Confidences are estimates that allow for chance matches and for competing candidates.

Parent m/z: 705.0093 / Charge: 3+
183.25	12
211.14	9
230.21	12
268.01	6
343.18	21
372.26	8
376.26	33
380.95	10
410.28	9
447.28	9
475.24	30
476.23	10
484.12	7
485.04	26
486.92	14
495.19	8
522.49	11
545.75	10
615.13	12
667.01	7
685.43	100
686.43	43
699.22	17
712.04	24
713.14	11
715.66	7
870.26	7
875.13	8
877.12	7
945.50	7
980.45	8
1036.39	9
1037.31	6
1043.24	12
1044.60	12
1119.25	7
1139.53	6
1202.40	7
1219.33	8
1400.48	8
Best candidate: (+229.16)-SS(+79.97)VEM(+15.99)DC(+57.02)FFPLVK(+229.16) (55%) / (+229.16)-S(+79.97)SVEM(+15.99)DC(+57.02)FFPLVK(+229.16) (40%)
The site of the modification is ambiguous.
Measured neutral mass: 2112.006 Da
What each peak is (best match): y4++ = 343.18; y1 = 376.26; y2 = 475.24; y2 isotope = 476.23; b2 = 484.12; b3-H3PO4 = 485.04; y4 = 685.43; y4 isotope = 686.43; precursor-H2O+++ = 699.22; b4 = 712.04; b4 isotope = 713.14; b7-H3PO4 = 1036.39; b7-H3PO4 isotope = 1037.31; y7 = 1139.53

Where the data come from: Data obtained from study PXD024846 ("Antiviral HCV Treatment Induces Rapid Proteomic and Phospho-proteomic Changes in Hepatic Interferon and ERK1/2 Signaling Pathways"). Organism(s): Homo sapiens. Recorded for this sample: material: liver biopsy; clinical group: chronic hepatitis C virus infection; treatment: before and after direct-acting antiviral therapy mixed in TMT plex. The instrument used was Orbitrap Fusion. MS2 resolution: low (0.5 m/z tolerance).